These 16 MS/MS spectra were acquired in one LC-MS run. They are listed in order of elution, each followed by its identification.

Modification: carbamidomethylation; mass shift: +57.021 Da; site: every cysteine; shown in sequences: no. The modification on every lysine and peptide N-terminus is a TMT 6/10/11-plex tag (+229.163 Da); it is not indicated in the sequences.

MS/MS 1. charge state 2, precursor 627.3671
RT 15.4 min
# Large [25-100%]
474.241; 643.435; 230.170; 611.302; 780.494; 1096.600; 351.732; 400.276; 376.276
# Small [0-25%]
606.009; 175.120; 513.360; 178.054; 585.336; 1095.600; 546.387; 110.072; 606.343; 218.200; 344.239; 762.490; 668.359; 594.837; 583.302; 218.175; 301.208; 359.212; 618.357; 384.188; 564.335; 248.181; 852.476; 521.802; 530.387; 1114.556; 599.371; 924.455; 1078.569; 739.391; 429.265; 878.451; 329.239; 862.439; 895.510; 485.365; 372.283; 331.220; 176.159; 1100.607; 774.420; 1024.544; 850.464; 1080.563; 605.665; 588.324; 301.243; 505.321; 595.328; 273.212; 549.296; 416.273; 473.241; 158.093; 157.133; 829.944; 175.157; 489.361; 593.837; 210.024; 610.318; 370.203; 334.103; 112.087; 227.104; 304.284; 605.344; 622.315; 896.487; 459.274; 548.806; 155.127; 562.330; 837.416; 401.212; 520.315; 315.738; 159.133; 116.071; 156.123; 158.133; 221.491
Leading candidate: EDHPGIK (confidence 99%)
Stretches of unproven order: none
Labelled peaks: 474.241 [b2], 643.435 [y4], 230.170 [whole tag], 611.302 [b3], 780.494 [y5], 376.276 [y1], 546.387 [y3], 110.072 [imm. H], 583.302 [a3], 359.212 [b1], 618.357 [precursor-H2O^2], 878.451 [b6], 895.510 [y6], 331.220 [a1], 850.464 [a6], 489.361 [y2]

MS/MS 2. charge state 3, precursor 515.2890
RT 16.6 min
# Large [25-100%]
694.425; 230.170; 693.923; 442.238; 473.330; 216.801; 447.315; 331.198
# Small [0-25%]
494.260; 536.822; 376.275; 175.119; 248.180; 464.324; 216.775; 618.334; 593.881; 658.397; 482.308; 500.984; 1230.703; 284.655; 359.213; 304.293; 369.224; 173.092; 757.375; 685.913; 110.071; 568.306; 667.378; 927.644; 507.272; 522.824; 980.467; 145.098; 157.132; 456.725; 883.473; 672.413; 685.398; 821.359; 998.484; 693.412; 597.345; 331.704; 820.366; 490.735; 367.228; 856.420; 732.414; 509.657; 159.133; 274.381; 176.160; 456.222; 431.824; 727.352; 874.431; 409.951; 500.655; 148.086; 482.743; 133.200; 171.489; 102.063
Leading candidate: HNSVEDSVAK (confidence 90%)
Stretches of unproven order: N2-S3, E5-D6
Labelled peaks: 230.170 [whole tag], 447.315 [y2], 376.275 [y1], 284.655 [b3^2], 110.071 [imm. H], 568.306 [b3], 667.378 [b4], 980.467 [b7-H2O], 998.484 [b7], 490.735 [b7-H2O^2], 367.228 [b1], 456.222 [b6^2]

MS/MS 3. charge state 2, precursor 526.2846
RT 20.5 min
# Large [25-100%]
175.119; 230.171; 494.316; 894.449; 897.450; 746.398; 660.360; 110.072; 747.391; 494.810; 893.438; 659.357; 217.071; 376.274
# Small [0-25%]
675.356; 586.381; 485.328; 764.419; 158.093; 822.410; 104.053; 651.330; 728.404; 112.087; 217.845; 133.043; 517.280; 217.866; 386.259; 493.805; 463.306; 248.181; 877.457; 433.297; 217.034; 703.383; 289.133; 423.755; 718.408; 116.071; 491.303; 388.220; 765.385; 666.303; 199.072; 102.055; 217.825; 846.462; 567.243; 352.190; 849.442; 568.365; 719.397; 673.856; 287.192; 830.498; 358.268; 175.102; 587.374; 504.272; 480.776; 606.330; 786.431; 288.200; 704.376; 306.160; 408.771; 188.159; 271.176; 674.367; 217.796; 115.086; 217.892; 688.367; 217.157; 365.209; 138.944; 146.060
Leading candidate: GVVTCMR (confidence 99%)
Stretches of unproven order: none
Labelled peaks: 175.119 [y1], 230.171 [whole tag], 746.398 [b5], 586.381 [b4], 485.328 [b3], 158.093 [y1-NH3], 104.053 [imm. M], 728.404 [b5-H2O], 112.087 [imm. R-NH3], 133.043 [imm. C(cam)], 517.280 [precursor-H2O^2], 386.259 [b2], 877.457 [b6], 289.133 [y2-NH3], 718.408 [a5], 765.385 [y6], 666.303 [y5], 567.243 [y4], 568.365 [b4-H2O], 287.192 [b1], 358.268 [a2], 306.160 [y2]

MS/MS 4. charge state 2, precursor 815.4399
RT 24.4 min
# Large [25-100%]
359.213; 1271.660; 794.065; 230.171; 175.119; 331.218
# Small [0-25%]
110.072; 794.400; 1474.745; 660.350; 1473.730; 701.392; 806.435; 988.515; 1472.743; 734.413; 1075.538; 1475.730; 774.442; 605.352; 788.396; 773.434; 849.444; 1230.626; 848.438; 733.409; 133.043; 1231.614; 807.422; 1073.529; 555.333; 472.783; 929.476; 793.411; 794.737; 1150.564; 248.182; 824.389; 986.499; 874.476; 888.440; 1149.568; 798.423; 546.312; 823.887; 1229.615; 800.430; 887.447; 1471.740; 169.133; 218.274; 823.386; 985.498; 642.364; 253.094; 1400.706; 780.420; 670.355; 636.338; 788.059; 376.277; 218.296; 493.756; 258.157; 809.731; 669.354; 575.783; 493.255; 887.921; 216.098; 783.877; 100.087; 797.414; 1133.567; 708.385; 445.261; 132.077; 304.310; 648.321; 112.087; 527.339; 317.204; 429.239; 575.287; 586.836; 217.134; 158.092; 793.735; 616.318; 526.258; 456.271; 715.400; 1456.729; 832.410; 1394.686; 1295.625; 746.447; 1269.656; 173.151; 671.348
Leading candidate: EPVSTGESGPVSVR (confidence 98%)
Stretches of unproven order: S8-G9, P10-V11, S12-V13
Labelled peaks: 359.213 [b1], 1271.660 [y13], 230.171 [whole tag], 175.119 [y1], 331.218 [a1], 701.392 [y7], 806.435 [precursor-H2O^2], 988.515 [y10], 1075.538 [y11], 1073.529 [b9], 555.333 [b3], 929.476 [b7], 800.430 [b6], 887.447 [y9], 642.364 [b4], 636.338 [y13^2], 112.087 [imm. R-NH3], 527.339 [a3], 158.092 [y1-NH3], 456.271 [b2], 1269.656 [b11]
Probable second peptide in the scan: SQTNLTNCPFHDQPHLM(+15.99)R, 3+, precursor 814.40. Ions: 445.261 [b2], 546.312 [b3], 660.350 [b4], 669.354 [y5], 773.434 [b5], 797.414 [y6]

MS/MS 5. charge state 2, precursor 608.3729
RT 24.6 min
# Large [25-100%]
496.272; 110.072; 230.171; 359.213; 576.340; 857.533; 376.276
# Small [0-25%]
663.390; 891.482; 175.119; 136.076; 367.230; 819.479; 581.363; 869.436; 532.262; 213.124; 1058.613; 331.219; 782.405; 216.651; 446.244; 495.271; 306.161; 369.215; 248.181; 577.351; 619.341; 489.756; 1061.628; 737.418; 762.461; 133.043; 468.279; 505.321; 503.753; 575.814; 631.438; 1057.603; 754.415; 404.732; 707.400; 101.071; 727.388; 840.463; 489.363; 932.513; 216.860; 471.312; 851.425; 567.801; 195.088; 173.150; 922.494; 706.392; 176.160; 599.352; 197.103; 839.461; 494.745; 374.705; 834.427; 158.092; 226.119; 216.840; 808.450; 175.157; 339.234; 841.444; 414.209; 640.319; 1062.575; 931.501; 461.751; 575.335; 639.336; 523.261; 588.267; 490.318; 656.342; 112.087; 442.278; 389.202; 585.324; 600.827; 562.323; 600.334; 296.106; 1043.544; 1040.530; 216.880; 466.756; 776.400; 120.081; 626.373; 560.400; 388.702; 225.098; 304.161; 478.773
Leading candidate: EPEAAIK (confidence 90%)
Stretches of unproven order: P2-E3
Labelled peaks: 230.171 [whole tag], 359.213 [b1], 857.533 [y6], 376.276 [y1], 331.219 [a1], 631.438 [y4], 727.388 [b5], 840.463 [b6], 489.363 [y2], 656.342 [b4], 560.400 [y3]

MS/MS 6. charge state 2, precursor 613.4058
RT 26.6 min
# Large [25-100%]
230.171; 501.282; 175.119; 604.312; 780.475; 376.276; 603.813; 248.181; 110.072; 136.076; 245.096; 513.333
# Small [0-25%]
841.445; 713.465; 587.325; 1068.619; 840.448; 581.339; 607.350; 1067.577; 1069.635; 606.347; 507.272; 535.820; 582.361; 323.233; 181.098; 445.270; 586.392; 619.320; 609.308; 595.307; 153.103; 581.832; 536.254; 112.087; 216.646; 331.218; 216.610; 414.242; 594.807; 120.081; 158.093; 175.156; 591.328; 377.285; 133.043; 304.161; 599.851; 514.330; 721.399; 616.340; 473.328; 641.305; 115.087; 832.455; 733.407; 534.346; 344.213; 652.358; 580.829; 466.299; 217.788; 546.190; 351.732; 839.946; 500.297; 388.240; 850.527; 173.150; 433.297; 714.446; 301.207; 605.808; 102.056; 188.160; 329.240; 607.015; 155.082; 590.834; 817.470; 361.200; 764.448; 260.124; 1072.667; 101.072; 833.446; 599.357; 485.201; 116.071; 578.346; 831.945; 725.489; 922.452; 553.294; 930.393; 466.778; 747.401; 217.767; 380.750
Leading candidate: TGLIVHK (confidence 90%)
Stretches of unproven order: I4-V5
Labelled peaks: 230.171 [whole tag], 376.276 [y1], 110.072 [imm. H], 513.333 [y2], 713.465 [b5], 331.218 [b1], 473.328 [a3], 388.240 [b2], 850.527 [b6], 725.489 [y4]

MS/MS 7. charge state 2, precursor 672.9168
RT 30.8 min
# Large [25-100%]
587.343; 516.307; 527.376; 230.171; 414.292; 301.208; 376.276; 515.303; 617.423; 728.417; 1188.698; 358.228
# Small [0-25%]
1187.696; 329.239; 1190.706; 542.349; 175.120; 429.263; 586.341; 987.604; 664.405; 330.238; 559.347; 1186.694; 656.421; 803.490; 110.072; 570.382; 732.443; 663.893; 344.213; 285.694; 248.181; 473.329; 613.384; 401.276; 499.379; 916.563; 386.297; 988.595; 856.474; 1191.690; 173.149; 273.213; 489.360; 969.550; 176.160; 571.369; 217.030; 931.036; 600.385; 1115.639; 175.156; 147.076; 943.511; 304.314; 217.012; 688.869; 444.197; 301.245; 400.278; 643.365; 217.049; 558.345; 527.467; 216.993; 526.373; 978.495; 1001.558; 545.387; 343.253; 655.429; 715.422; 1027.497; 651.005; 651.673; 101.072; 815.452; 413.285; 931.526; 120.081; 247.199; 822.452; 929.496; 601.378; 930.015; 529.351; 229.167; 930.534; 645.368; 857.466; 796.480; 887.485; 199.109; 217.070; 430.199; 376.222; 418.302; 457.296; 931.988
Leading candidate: QALADQLK (confidence 99%)
Stretches of unproven order: none
Labelled peaks: 230.171 [whole tag], 376.276 [y1], 617.423 [y3], 728.417 [b5], 358.228 [b1], 542.349 [b3], 429.263 [b2], 987.604 [y7], 664.405 [precursor-NH3^2], 330.238 [a1], 803.490 [y5], 732.443 [y4], 613.384 [b4], 401.276 [a2], 916.563 [y6], 856.474 [b6], 489.360 [y2], 969.550 [b7], 600.385 [y3-NH3], 715.422 [y4-NH3], 101.072 [imm. Q]

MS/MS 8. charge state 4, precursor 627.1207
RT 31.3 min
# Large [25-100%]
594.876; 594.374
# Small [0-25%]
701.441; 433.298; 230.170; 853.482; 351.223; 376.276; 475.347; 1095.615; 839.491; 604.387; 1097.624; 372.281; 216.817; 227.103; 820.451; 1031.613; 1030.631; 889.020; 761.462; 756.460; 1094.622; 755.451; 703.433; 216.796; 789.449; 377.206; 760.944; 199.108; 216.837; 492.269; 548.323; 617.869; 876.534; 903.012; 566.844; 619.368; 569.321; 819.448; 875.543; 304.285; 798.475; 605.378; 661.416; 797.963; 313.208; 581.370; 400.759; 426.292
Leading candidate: RPLRPQVITDDGQVPEVK (confidence 90%)
Stretches of unproven order: R1-D10
Labelled peaks: 701.441 [y4], 230.170 [whole tag], 853.482 [b13^2], 351.223 [y4^2], 376.276 [y1], 475.347 [y2], 604.387 [y3], 820.451 [y13-NH3^2], 703.433 [b10^2], 789.449 [b12^2], 760.944 [b11^2], 903.012 [b14^2], 569.321 [b13^3], 400.759 [y5^2]

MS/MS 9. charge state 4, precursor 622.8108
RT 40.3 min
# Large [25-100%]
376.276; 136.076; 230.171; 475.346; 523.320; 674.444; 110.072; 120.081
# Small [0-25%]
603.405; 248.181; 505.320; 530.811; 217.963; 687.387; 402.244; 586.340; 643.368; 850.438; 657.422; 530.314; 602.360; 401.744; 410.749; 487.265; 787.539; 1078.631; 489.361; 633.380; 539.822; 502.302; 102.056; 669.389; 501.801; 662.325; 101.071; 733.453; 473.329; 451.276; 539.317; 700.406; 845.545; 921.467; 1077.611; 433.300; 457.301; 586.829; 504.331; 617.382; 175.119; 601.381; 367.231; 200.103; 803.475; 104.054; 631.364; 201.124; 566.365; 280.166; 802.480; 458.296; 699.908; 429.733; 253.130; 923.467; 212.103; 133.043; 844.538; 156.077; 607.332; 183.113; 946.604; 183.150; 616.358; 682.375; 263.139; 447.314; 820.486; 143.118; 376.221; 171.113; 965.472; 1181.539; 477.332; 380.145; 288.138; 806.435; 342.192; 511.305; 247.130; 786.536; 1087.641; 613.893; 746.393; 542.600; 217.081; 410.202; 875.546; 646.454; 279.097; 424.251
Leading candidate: AADVTYDSEVMGVAGCQEK (confidence 99%)
Stretches of unproven order: A1-D3, S8-E9, V10-V13, A14-C16
Labelled peaks: 376.276 [y1], 136.076 [imm. Y], 230.171 [whole tag], 505.320 [y2], 687.387 [b5], 586.340 [b4], 850.438 [b6], 487.265 [b3], 633.380 [y3], 102.056 [imm. E], 669.389 [b5-H2O], 101.071 [imm. Q], 921.467 [y6], 104.054 [imm. M], 133.043 [imm. C(cam)], 616.358 [y3-NH3], 965.472 [b7], 1181.539 [b9], 380.145 [int(TYD)], 288.138 [int(VMG)]

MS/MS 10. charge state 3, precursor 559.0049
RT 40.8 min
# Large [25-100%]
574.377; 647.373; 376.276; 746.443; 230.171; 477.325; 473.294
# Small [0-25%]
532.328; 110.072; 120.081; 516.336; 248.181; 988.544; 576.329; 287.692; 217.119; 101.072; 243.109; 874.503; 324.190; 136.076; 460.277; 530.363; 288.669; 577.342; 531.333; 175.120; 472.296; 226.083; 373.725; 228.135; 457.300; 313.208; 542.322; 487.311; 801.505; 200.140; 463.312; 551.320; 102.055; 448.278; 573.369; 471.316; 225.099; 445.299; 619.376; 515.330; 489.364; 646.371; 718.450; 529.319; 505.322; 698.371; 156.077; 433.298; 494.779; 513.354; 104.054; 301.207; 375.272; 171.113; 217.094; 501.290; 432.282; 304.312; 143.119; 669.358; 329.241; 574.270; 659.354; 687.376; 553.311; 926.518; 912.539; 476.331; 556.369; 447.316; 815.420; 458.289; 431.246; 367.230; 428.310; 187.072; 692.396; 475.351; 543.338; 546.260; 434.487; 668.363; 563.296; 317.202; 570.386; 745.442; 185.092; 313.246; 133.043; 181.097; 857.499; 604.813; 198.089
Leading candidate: AFQAVQNLPTK (confidence 99%)
Stretches of unproven order: none
Labelled peaks: 574.377 [y3], 647.373 [b4], 376.276 [y1], 746.443 [b5], 230.171 [whole tag], 477.325 [y2], 120.081 [imm. F], 988.544 [b7], 287.692 [y3^2], 101.072 [imm. Q], 243.109 [int(QN)], 874.503 [b6], 228.135 [int(VQ)], 801.505 [y5], 200.140 [int(VQ-CO)], 448.278 [b2], 619.376 [a4], 718.450 [a5], 301.207 [b1], 171.113 [int(AV)], 143.119 [int(AV-CO)], 912.539 [y6-NH3], 556.369 [y3-H2O], 367.230 [y8^3]

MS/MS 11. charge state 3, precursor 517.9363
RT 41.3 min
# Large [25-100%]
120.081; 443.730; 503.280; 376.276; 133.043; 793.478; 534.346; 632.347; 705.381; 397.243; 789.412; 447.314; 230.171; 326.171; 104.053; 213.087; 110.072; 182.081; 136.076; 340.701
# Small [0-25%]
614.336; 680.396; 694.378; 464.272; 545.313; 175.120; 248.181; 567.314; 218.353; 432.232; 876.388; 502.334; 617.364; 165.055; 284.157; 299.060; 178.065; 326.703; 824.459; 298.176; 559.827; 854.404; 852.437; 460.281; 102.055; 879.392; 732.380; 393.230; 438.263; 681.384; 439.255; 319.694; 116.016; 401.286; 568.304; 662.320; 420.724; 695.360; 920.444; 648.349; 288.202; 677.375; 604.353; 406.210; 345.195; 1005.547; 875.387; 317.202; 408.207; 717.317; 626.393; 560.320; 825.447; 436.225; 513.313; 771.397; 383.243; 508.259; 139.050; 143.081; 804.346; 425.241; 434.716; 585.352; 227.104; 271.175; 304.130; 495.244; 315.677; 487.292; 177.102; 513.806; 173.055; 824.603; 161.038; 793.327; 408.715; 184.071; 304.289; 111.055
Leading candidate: DSLSMGDDTLLR (confidence 99%)
Stretches of unproven order: none
Labelled peaks: 632.347 [b4], 789.412 [y7], 230.171 [whole tag], 104.053 [imm. M], 614.336 [b4-H2O], 545.313 [b3], 175.120 [y1], 432.232 [b2], 502.334 [y4], 617.364 [y5], 732.380 [y6], 401.286 [y3], 920.444 [y8], 288.202 [y2], 604.353 [a4], 345.195 [b1], 317.202 [a1], 771.397 [y7-H2O], 271.175 [y2-NH3], 495.244 [y9-H2O^2]
Probable second peptide in the scan: AHEILPDLVCCSAK, 4+, precursor 518.53. Ions: 376.276 [y1], 438.263 [b2], 447.314 [y2], 534.346 [y3], 680.396 [b4], 694.378 [y4], 793.478 [b5], 854.404 [y5]

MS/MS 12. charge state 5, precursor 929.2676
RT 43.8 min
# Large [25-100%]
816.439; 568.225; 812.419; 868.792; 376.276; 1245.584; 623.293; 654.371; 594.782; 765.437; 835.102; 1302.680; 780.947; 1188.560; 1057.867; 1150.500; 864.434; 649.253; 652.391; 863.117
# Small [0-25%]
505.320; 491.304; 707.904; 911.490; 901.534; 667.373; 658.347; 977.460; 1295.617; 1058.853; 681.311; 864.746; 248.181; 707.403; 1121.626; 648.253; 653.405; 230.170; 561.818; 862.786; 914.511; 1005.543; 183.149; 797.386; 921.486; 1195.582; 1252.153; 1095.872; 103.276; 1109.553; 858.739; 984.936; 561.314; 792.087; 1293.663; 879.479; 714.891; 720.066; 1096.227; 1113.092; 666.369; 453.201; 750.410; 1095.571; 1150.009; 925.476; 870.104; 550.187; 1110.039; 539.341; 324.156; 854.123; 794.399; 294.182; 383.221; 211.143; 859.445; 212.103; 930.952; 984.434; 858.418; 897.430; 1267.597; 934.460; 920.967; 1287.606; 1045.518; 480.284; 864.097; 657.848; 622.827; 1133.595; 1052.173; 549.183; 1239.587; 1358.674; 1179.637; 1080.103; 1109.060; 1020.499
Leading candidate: AEKGDEKDPAVMAQSEETPPEEDLLGPNCYYDK (confidence 99%)
Stretches of unproven order: A1-D5, E6-D8, P9-V11, M12-Q14, S15-E16, P19-E21, E22-D23, P27-N28, C29-Y30
Labelled peaks: 568.225 [int(PPEED)], 868.792 [b18^3], 376.276 [y1], 1245.584 [y8], 623.293 [y8^2], 654.371 [y3], 594.782 [y7^2], 835.102 [b17^3], 1302.680 [b18^2], 780.947 [b8^2], 1188.560 [y7], 1057.867 [b23^3], 491.304 [y2], 977.460 [y5], 681.311 [int(PPEEDL)], 230.170 [whole tag], 914.511 [b11^2], 1252.153 [b17^2], 792.087 [b16^3], 1293.663 [b18-H2O^2], 720.066 [b14^3], 453.201 [int(PPEE)], 1095.571 [b24^3], 324.156 [int(PPE)], 858.418 [y12^2], 480.284 [b5^2], 1358.674 [y9]

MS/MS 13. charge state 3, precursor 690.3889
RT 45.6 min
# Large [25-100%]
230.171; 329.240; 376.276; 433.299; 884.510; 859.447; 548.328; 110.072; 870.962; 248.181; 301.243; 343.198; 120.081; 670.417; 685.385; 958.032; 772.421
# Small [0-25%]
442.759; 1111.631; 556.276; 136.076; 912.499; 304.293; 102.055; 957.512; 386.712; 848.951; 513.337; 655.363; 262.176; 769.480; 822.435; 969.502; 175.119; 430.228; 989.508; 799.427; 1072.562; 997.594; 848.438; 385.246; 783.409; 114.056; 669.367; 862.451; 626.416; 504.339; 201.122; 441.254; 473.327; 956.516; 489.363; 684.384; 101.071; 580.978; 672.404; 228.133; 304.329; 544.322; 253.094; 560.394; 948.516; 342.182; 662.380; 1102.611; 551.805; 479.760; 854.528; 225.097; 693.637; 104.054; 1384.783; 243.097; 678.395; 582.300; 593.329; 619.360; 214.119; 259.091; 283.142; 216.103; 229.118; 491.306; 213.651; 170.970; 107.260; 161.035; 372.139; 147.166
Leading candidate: VPPFVDLNVSSHDGK (confidence 99%)
Stretches of unproven order: P3-F4
Labelled peaks: 230.171 [whole tag], 329.240 [b1], 376.276 [y1], 433.299 [y2], 884.510 [b6], 859.447 [y6], 548.328 [y3], 110.072 [imm. H], 870.962 [y14^2], 301.243 [a1], 343.198 [y4^2], 120.081 [imm. F], 670.417 [b4], 685.385 [y4], 772.421 [y5], 1111.631 [b8], 556.276 [int(PPFVD)], 386.712 [y5^2], 769.480 [b5], 822.435 [y13^2], 430.228 [y6^2], 1072.562 [y8], 997.594 [b7], 669.367 [int(PPFVDL)], 862.451 [y14-NH3^2], 201.122 [int(DL-CO)], 441.254 [int(PPFV)], 684.384 [precursor-H2O^3], 580.978 [y14^3], 228.133 [int(LN)], 253.094 [int(HD)], 342.182 [int(PPF)], 479.760 [y7^2], 225.097 [int(SH)], 1384.783 [b11], 593.329 [y9^2], 214.119 [int(NV)], 229.118 [int(DL)]

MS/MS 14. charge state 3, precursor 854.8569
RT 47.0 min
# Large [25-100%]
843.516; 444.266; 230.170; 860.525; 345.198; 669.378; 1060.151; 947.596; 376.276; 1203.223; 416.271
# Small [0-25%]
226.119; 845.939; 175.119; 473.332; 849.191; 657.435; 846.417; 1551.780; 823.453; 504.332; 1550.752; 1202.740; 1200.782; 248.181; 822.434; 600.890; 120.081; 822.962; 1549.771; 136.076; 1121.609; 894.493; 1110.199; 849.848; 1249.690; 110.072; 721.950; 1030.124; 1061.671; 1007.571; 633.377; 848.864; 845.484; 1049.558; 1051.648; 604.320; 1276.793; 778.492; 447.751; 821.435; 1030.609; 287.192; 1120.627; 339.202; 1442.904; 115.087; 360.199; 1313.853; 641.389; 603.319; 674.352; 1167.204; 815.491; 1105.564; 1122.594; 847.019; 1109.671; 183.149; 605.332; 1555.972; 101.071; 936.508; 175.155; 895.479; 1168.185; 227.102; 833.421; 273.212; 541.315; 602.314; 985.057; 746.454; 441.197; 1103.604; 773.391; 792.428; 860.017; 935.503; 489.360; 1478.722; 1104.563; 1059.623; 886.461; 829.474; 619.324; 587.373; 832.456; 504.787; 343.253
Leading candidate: DVPQPQILELKPLEQK (confidence 99%)
Stretches of unproven order: P5-Q6
Labelled peaks: 843.516 [y5], 444.266 [b2], 230.170 [whole tag], 860.525 [b11^2], 345.198 [b1], 669.378 [b4], 1060.151 [y14^2], 947.596 [y12^2], 376.276 [y1], 416.271 [a2], 226.119 [int(PQ)], 849.191 [precursor-NH3^3], 657.435 [y7^2], 504.332 [y2], 1200.782 [y6], 600.890 [y6^2], 894.493 [b6], 1249.690 [b9], 721.950 [y8^2], 1030.124 [b14^2], 1007.571 [b7], 633.377 [y3], 848.864 [precursor-H2O^3], 1051.648 [y14-NH3^2], 778.492 [y9^2], 339.202 [int(PQI)], 1442.904 [y8], 1313.853 [y7], 1109.671 [y15^2], 1555.972 [y9], 101.071 [imm. Q], 541.315 [b3], 746.454 [y4]

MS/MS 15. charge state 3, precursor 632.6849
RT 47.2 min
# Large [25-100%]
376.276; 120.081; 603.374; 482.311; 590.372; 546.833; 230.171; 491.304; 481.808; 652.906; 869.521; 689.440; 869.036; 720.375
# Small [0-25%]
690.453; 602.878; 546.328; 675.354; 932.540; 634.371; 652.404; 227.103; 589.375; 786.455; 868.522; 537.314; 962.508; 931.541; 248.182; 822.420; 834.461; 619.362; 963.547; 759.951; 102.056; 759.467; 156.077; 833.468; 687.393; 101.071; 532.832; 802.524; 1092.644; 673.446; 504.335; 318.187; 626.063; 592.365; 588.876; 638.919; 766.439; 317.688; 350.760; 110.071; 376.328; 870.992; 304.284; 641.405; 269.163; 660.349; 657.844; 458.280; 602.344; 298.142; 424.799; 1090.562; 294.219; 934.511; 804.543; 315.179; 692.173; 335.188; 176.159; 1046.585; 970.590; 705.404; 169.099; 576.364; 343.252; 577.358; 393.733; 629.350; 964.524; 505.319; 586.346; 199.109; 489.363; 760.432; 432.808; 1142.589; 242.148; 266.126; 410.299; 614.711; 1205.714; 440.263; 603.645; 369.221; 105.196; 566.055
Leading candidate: EVQTVLACFQDK (confidence 99%)
Stretches of unproven order: E1-V2, L6-A7
Labelled peaks: 376.276 [y1], 120.081 [imm. F], 230.171 [whole tag], 491.304 [y2], 786.455 [b5], 619.362 [y3], 102.056 [imm. E], 687.393 [b4], 101.071 [imm. Q], 766.439 [y4], 458.280 [b2], 602.344 [y3-NH3], 970.590 [b7], 586.346 [b3], 440.263 [b2-H2O]

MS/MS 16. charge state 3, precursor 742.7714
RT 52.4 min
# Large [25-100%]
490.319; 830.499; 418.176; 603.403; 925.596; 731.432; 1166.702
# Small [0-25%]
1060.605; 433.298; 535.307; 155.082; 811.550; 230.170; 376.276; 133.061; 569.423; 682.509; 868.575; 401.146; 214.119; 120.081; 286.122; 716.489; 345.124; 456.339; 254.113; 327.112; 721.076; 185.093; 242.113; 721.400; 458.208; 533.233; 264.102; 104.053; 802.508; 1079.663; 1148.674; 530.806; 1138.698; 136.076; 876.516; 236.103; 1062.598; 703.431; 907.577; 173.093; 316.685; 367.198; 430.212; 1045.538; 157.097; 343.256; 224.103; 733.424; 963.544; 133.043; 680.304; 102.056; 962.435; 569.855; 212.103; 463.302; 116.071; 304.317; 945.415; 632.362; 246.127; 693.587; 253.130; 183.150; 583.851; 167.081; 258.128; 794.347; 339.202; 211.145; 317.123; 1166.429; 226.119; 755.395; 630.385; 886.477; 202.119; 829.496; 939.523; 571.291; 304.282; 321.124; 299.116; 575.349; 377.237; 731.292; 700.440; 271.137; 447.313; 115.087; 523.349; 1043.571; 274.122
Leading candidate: LLLLEGGPGSPSCLLGGK (confidence 99%)
Stretches of unproven order: P8-G9
Labelled peaks: 490.319 [y3], 603.403 [y4], 925.596 [b7], 1166.702 [b10], 1060.605 [y8], 433.298 [y2], 155.082 [int(GP)], 811.550 [b5], 230.170 [whole tag], 376.276 [y1], 569.423 [b3], 682.509 [b4], 868.575 [b6], 716.489 [y5], 345.124 [int(PSC)], 456.339 [b2], 327.112 [int(PSC-H2O)], 185.093 [int(SP)], 242.113 [int(PGS)], 458.208 [int(PSCL)], 1079.663 [b9], 530.806 [y8^2], 1138.698 [a10], 876.516 [y6], 907.577 [b7-H2O], 157.097 [int(SP-CO)], 343.256 [b1], 224.103 [int(PGS-H2O)], 963.544 [y7], 133.043 [imm. C(cam)], 102.056 [imm. E], 212.103 [int(GGP)], 246.127 [int(CL-CO)], 167.081 [int(SP-H2O)], 571.291 [int(PSCLL)], 1043.571 [y8-NH3], 274.122 [int(CL)]

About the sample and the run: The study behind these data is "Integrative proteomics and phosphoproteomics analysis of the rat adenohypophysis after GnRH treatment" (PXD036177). Sample from Rattus norvegicus. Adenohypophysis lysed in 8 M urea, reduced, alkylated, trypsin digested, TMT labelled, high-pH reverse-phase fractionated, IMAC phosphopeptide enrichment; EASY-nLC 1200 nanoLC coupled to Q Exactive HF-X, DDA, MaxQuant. Conditions of this sample: material: adenohypophysis; multiplexed conditions: negative control and GnRH (gonadorelin) treated. Cleavage enzyme: trypsin. Precursors were fragmented using HCD.